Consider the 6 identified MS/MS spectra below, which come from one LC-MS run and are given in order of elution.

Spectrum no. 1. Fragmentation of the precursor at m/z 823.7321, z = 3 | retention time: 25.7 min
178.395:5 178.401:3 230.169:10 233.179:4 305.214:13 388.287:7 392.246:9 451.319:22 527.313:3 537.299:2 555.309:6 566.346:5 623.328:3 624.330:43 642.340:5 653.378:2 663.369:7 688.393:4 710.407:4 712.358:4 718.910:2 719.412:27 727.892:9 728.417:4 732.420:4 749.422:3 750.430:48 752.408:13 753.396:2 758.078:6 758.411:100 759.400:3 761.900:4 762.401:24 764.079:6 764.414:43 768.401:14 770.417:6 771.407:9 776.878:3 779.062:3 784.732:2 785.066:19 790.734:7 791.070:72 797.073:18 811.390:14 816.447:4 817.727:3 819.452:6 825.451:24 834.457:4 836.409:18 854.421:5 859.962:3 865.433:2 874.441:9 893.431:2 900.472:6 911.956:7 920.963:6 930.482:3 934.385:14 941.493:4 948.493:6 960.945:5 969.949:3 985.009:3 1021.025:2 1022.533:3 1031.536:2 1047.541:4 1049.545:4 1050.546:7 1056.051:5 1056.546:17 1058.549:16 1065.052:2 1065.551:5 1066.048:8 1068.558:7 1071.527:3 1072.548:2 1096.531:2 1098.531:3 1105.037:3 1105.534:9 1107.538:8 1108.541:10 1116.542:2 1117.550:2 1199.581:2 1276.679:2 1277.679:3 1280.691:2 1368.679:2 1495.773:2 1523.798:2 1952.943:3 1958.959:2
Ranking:
- [TMTpro]-SYS[Phospho]PDGK[TMTpro]ES[Phospho]PSDK[TMTpro], 99%
Molecular formula: C82[13C]21H166N18[15N]6O40P2
Bond coverage: 10 of 12
Protein's organism: Homo sapiens
Matched peaks: precursor-H3PO4+++ 791.070, y4 750.430, b3-H3PO4 624.330, y8-H3PO4++ 719.412, y10-H3PO4++ 825.451, y1 451.319, b5-H3PO4 836.409, y8++ 768.401, b9-H3PO4++ 811.390, b5 934.385, intact tag 305.214, b8-H3PO4++ 727.892, b1 392.246, y10++ 874.441, b7-H3PO4++ 663.369, y6-H3PO4 948.493, b2 555.309, y5-H3PO4 819.452, y2 566.346, b12-H3PO4++ 960.945, y4-H2O 732.420, b7++ 712.358, y8-H2O++ 759.400, b8++ 776.878, a2 527.313, precursor-H2O+++ 817.727, y3 653.378, b6-H3PO4 893.431, y10-H2O++ 865.433, b2-H2O 537.299

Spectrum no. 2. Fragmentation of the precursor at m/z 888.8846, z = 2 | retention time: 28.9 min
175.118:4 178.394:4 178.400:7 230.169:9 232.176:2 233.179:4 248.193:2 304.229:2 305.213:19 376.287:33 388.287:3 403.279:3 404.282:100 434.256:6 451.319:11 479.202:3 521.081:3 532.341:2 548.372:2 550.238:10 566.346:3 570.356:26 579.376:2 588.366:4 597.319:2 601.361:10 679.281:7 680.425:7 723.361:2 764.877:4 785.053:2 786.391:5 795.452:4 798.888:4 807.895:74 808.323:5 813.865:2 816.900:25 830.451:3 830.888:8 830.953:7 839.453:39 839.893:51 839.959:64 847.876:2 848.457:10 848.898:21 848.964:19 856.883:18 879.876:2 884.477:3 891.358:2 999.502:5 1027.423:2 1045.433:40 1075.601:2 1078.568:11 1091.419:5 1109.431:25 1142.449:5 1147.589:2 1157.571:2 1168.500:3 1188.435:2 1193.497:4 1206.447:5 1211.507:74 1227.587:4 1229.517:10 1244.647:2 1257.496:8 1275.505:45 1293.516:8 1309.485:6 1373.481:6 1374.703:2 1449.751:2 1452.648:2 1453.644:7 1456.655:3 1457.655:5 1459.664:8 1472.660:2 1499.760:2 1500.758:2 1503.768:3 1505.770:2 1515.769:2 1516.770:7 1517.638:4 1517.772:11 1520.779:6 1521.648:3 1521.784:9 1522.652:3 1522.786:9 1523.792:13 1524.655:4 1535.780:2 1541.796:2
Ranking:
- [TMTpro]-VPS[Phospho]PGM[Oxidation]EEAGC[Carbamidomethyl]SR, 99%
Molecular formula: C62[13C]7H115N18[15N]2O28PS2
Bond coverage: 7 of 12
Protein's organism: Homo sapiens
Matched peaks: b1 404.282, precursor-H3PO4++ 839.893, y12-H3PO4 1275.505, y10-CH4SO 1045.433, a1 376.287, b3-H3PO4 570.356, y10 1109.431, intact tag 305.213, precursor-CH4SO++ 856.883, y5 550.238, y6 679.281, y12-CH4SO 1309.485, y12 1373.481, y7 808.323, y10-H2O 1091.419, y1 175.118, y4 479.202, precursor-H2O++ 879.876, y8-CH4SO 891.358

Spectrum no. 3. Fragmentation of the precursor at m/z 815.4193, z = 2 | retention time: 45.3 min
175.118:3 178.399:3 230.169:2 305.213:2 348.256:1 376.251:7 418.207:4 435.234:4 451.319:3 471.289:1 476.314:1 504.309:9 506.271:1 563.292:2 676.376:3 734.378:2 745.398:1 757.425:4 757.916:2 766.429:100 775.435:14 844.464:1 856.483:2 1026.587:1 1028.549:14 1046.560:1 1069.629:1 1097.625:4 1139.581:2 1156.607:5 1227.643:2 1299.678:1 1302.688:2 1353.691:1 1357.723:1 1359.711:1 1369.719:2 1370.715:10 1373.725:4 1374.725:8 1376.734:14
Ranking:
- [TMTpro]-AQPSVS[Phospho]LGAPYR, 95%
- [TMTpro]-AQPS[Phospho]VSLGAPYR, 5%
Positional isomers that this scan does not fully resolve.
Molecular formula: C63[13C]7H114N17[15N]2O23P
Bond coverage: 7 of 11
Protein's organism: Homo sapiens
Matched peaks for the first candidate: precursor-H3PO4++ 766.429, y10-H3PO4 1028.549, b2 504.309, b1 376.251, y11-H3PO4 1156.607, y3 435.234, y3-NH3 418.207, b9-H3PO4 1097.625, y6 676.376, y1 175.118, intact tag 305.213, b6-H3PO4 856.483, y5 563.292, b8-H3PO4 1026.587, y7-H3PO4 745.398, a1 348.256, a2 476.314, y4 506.271, y8-H3PO4 844.464

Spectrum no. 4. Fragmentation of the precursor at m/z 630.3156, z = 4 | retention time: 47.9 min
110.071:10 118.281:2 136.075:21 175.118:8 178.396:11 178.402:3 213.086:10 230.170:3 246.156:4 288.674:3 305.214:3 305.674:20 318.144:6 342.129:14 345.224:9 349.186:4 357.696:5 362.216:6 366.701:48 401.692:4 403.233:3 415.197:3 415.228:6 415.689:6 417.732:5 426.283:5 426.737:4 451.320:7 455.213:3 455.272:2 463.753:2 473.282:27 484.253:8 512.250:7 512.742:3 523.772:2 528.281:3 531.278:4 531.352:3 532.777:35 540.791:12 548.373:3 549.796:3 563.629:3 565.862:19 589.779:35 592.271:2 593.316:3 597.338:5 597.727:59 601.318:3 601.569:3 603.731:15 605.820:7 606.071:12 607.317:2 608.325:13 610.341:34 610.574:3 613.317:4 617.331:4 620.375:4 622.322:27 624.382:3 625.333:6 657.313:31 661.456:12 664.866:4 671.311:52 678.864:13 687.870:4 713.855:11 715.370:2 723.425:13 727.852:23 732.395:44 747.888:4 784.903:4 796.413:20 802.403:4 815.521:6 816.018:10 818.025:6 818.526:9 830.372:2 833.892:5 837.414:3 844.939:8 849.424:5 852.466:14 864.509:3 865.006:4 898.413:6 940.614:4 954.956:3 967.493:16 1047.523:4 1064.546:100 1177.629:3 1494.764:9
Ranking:
- [TMTpro]-DRSS[Phospho]PPPGYIPDELHQVAR, 85%
- [TMTpro]-DRS[Phospho]SPPPGYIPDELHQVAR, 10%
Positional isomers that this scan does not fully resolve.
Molecular formula: C101[13C]7H170N29[15N]2O36P
Bond coverage: 15 of 18
Protein's organism: Homo sapiens
Matched peaks for the first candidate: y9 1064.546, b9++ 671.311, b4-H3PO4++ 366.701, b4-H3PO4 732.395, b8++ 589.779, y9++ 532.777, y5 610.341, y4 473.282, b9-H3PO4++ 622.322, b10++ 727.852, imm. Y 136.075, y14++ 796.413, y5++ 305.674, y8 967.493, y7 852.466, int. PDE 342.129, b10-H3PO4++ 678.864, y6 723.425, b8-H3PO4++ 540.791, precursor-H3PO4++++ isotope 606.071, int. PD 213.086, imm. H 110.071, y3 345.224, y13 1494.764, y8++ 484.253, y1 175.118, y15++ 844.939, precursor-H3PO4++++ 605.820, int. PPPGY 512.250, y6++ 362.216, int. PPPGYI 625.333, int. PGY 318.144, b13++ 898.413, b4++ 415.689, b5-H3PO4++ 415.228, b13-H3PO4++ 849.424, b12++ 833.892, y7-H2O++ 417.732, b12-H3PO4++ 784.903, y7++ 426.737, y2 246.156, y14+++ 531.278, int. PPPG 349.186, y9-NH3 1047.523, y13++ 747.888, y15+++ 563.629, b5-H2O++ 455.213, y10 1177.629, int. PPGY 415.197, b6++ 512.742, y5-NH3 593.316, int. PPGYI 528.281, intact tag 305.214, b2++ 288.674, b14++ 954.956, y4-H2O 455.272, int. PDELH 592.271, y9-H2O++ 523.772, b4 830.372, b6-H3PO4++ 463.753

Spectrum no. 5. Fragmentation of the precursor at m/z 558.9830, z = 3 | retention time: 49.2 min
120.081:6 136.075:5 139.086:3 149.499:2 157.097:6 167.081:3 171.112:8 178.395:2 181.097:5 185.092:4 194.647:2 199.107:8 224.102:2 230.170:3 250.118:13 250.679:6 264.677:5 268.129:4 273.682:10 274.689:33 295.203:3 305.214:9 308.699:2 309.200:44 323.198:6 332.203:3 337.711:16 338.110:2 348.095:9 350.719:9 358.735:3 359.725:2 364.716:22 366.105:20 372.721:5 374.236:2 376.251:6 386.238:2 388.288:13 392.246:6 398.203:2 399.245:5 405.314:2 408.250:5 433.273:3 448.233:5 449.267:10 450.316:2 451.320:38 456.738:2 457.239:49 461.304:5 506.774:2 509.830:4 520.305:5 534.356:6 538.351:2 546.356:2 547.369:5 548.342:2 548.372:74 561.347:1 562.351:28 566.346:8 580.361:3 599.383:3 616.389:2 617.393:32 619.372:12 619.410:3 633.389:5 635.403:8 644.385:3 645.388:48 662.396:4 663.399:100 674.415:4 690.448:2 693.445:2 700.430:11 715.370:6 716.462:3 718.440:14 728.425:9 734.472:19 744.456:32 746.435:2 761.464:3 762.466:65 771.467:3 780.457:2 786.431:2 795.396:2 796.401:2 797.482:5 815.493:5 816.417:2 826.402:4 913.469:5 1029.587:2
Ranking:
- [TMTpro]-SGLTVPTS[Phospho]PK[TMTpro], 98%
Molecular formula: C59[13C]14H126N13[15N]4O24P
Bond coverage: 9 of 9
Protein's organism: Homo sapiens
Matched peaks: b4 663.399, y2 548.372, b5 762.466, y5++ 457.239, b4-H2O 645.388, y3-H3PO4++ 309.200, y1 451.320, y2++ 274.689, y3-H3PO4 617.393, b5-H2O 744.456, b3 562.351, int. PTS[Phospho] 366.105, a5 734.472, y4-H3PO4 718.440, b2 449.267, intact tag 305.214, int. PTS[Phospho]-H2O 348.095, int. GL 171.112, a4 635.403, int. PT 199.107, a3 534.356, b1 392.246, y3 715.370, y5-H2O++ 448.233, y5-H3PO4++ 408.250, y5-H3PO4 815.493, int. PT-H2O 181.097, y5 913.469, y4-H3PO4++ 359.725, y4 816.417, y6++ 506.774, b8-H3PO4 1029.587

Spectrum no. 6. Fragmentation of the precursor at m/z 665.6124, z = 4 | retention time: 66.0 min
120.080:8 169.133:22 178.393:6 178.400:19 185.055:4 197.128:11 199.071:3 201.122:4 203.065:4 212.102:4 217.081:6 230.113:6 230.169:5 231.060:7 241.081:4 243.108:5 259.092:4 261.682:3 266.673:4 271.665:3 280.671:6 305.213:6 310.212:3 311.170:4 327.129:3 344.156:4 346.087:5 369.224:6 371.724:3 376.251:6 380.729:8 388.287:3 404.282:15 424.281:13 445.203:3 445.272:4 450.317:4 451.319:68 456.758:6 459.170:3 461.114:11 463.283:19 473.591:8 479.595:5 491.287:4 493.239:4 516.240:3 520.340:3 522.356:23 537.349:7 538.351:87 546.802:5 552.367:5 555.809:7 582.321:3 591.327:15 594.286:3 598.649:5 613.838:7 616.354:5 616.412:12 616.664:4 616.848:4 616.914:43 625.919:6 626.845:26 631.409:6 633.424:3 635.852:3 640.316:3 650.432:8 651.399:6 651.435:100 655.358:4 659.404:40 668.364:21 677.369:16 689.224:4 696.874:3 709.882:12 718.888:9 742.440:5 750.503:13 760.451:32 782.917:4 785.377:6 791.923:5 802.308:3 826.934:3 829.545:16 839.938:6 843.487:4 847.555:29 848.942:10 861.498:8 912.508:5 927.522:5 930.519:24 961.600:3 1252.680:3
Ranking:
- [TMTpro]-ASPVTTS[Phospho]PTAATTQNPVLSK[TMTpro], 90%
Molecular formula: C100[13C]14H194N25[15N]4O40P
Bond coverage: 11 of 19
Protein's organism: Homo sapiens
Matched peaks: y3 651.435, y2 538.351, y1 451.319, b4 659.404, b5 760.451, y5 847.555, b7-H3PO4 930.519, int. PV-CO 169.133, b2 463.283, y5-H2O 829.545, y5++ 424.281, y4 750.503, int. PV 197.128, b6 861.498, intact tag 305.213, b1 376.251, int. TQ 230.113, a4 631.409, int. QN 243.108, b5-H2O 742.440, int. NP 212.102, b2-H2O 445.272, int. NPV 311.170, int. VT 201.122, int. TQN 344.156, b6-H2O 843.487, y6 961.600, y2-H2O 520.340, y3-H2O 633.424, int. TTQN 445.203, int. PVL 310.212

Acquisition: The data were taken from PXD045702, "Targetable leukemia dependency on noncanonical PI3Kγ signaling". Taxon: Homo sapiens. Proteolysis: trypsin. Spectra were acquired by HCD fragmentation; the instrument was Orbitrap Fusion Lumos.